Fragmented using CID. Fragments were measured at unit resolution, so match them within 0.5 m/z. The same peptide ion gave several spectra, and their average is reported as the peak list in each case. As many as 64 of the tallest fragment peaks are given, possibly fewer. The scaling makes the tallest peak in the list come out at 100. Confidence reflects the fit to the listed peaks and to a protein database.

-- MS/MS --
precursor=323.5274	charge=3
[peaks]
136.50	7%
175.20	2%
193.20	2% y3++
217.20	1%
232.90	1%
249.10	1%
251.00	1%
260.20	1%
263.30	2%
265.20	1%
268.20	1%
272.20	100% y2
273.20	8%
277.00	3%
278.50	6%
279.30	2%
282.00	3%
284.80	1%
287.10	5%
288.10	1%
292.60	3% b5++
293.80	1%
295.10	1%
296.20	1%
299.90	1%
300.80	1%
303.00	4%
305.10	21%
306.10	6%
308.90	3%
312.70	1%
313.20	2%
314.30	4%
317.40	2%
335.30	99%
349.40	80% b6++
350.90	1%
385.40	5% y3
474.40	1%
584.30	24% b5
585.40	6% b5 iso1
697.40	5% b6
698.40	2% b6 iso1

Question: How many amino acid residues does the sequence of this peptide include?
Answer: 8 residues in total.

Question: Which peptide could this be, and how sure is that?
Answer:
1. IHIGYIPR (0.95)